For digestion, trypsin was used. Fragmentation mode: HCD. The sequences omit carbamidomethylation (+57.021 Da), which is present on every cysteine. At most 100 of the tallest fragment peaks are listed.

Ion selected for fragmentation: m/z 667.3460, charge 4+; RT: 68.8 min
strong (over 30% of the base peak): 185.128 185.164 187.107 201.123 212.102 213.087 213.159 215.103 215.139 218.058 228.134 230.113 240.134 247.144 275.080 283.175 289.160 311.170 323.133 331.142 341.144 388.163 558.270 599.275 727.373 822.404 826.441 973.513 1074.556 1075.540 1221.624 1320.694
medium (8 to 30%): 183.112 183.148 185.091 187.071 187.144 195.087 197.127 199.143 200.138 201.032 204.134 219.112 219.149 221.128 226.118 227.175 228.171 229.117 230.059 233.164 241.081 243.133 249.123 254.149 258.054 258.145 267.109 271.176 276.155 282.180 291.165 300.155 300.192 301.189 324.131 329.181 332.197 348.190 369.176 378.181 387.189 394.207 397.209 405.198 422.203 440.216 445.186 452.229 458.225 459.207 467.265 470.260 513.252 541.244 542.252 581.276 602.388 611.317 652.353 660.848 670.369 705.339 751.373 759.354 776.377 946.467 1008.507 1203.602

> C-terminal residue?
The residue is lysine (K).

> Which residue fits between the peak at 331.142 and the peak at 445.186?
Observed 114.044, residue mass 114.043, matched to asparagine (N).

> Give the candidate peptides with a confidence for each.
AVCNLFALEGATVVFTFVKGHEEK, 0.99

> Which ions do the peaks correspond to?
276.16: y2, 405.20: y3, 542.25: y4, 599.28: y5, 727.37: y6, 826.44: y7, 973.51: y8, 1074.56: y9, 1221.62: y10, 611.32: y10++, 1320.69: y11, 660.85: y11++, 331.14: b3, 445.19: b4, 558.27: b5, 705.34: b6, 776.38: b7, 258.15: y2-H2O, 387.19: y3-H2O, 541.24: b5-NH3, 759.35: b7-NH3, 212.10: int GAT-H2O, 230.11: int GAT, 282.18: int TVV-H2O, 300.16: int LEG, 300.19: int TVV, 324.13: int GHE, 329.18: int GATV, 332.20: int LFA, 348.19: int VFT, 388.16: int CNL

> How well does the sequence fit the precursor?
Against the calculated m/z of 667.3466, the error is -0.9 ppm.

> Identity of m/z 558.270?
That peak, m/z 558.270, is b5: the first 5 residues (AVCNL), charge 1+.

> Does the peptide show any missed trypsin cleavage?
Yes; the enzyme missed 1, after K19.

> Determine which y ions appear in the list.
y2, y3, y4, y5, y6, y7, y8, y9, y10 and y11.